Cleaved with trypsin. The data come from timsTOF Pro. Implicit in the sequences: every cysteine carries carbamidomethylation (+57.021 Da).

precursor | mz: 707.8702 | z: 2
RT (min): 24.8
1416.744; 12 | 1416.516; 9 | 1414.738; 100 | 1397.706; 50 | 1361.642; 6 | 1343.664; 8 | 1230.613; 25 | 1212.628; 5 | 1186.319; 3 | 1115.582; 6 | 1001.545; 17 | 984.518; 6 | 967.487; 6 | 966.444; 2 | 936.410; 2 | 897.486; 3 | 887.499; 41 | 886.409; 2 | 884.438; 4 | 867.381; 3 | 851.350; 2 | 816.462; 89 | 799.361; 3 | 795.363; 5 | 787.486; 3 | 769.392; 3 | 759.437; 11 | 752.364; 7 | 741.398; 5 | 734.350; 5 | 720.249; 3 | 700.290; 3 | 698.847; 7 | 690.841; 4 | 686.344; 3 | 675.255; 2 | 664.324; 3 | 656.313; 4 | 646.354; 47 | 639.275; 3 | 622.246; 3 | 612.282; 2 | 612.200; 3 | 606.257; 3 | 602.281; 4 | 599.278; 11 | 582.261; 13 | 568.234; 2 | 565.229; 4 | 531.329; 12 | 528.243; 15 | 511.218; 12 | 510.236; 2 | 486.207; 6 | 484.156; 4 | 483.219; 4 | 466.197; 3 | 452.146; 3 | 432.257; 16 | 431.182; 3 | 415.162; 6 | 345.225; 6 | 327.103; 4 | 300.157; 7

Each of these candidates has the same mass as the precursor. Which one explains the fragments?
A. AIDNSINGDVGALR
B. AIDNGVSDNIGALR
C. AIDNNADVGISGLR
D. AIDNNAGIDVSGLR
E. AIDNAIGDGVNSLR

Best fit: D
The counts of b and y ions that match are 4 for A, 4 for B, 10 for C, 14 for D and 4 for E.

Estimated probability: 99%
Labelled peaks: parent at 1414.738, y8 at 816.462, y6 at 646.354, y9 at 887.499, y12 at 1230.613, y10 at 1001.545, y4 at 432.257, b5 at 528.243, b6-NH3 at 582.261, b5-NH3 at 511.218, y5 at 531.329, y7 at 759.437, b6 at 599.278, b8-NH3 at 752.364, b3 at 300.157, y11 at 1115.582, y10-NH3 at 984.518, y3 at 345.225, internal DNNA at 415.162, b8 at 769.392, b7-NH3 at 639.275, b9-NH3 at 867.381, b5-H2O at 510.236, b10-NH3 at 966.444